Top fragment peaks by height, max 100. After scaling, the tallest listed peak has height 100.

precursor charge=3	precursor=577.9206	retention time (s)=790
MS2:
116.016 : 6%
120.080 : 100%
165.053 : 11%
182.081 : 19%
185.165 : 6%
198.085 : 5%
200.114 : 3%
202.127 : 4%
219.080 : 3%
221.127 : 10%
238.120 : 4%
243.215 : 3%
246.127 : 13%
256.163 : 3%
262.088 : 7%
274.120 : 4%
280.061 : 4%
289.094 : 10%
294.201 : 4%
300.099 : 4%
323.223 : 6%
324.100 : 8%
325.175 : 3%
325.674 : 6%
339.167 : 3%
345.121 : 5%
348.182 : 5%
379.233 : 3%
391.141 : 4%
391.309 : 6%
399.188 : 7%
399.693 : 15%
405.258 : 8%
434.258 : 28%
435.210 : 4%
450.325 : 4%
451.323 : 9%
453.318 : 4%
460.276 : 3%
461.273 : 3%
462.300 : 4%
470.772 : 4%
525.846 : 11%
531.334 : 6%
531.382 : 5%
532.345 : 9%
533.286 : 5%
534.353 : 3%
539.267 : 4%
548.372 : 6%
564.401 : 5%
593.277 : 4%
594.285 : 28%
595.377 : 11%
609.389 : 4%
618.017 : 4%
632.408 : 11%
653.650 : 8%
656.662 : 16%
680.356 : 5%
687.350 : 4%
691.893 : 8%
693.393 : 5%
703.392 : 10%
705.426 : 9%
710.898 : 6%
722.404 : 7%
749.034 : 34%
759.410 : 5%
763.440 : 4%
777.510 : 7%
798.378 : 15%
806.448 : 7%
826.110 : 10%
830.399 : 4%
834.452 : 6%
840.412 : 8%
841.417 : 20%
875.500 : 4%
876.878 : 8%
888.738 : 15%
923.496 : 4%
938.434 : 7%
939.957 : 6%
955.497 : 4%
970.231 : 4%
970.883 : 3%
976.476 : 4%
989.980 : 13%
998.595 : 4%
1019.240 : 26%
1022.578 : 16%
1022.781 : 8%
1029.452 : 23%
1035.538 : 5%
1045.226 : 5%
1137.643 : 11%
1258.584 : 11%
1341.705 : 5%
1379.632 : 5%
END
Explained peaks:
- 120.08: immonium F
- 182.08: y1
- 289.09: GAC(cam) internal
- 324.10: y2-H2O
- 434.26: b1
- 594.29: b2
- 798.38: b4
- 1029.45: b6
Peptide: (tmtpro)-EC(cam)FGAC(cam)LFTC(cam)Y
P(correct): 99%
Modified residues: a TMTpro tag on the N-terminus, carbamidomethylation on C2, carbamidomethylation on C6 and carbamidomethylation on C10 | Theoretical neutral mass: 1730.7427 Da | Intensity explained: 26% | Backbone bonds with an ion: 5 of 10 | Source protein: Clathrin heavy chain 1 (CLTC, Q00610) | Residues: 1564-1574 | Observed mass: 1730.740 Da | Cleavage: one end was not made by the enzyme | Stretches of unproven order: F3-G4, A5-C6, L7-C10

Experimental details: Source organism: Homo sapiens. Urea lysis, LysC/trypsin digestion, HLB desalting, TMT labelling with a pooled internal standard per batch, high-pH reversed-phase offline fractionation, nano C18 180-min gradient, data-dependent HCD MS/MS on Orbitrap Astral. Sample conditions: run type: fraction series; material: spinal cord tissue; extract: high-pH reversed-phase peptide fraction; fraction: 86. Protein digestion was performed with trypsin. Acquisition details: instrument Orbitrap Astral, fragmentation HCD.